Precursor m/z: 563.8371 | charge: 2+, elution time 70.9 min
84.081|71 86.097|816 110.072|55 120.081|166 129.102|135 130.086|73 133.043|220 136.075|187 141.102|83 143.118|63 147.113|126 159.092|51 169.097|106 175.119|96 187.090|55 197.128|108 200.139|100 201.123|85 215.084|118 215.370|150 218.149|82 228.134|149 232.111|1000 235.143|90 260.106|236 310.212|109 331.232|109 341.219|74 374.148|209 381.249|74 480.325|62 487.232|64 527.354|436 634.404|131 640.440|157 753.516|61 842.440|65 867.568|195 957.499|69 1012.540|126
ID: C(+57.02)VNIIPVIAK - confident
PTMs: carbamidomethylation on C1
Monoisotopic mass: 1125.6580 Da
Cleavages seen: 7 of 9
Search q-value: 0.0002
Observed mass: 1125.660 Da
Marked peaks: 84.081 (K-NH3 immonium); 86.097 (L/I immonium); 129.102 (y1-H2O); 130.086 (y1-NH3); 133.043 (a1); 147.113 (y1); 197.128 (int(PV)); 200.139 (y2-H2O); 201.123 (y2-NH3); 218.149 (y2); 228.134 (int(NI)); 232.111 (a2); 260.106 (b2); 310.212 (int(IPV)); 331.232 (y3); 341.219 (int(NII)); 374.148 (b3); 381.249 (int(PVIA)); 487.232 (b4); 527.354 (y5); 640.440 (y6); 753.516 (y7); 867.568 (y8)

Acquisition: The digest was prepared with trypsin. The instrument was Q Exactive HF-X, and the fragmentation method was HCD.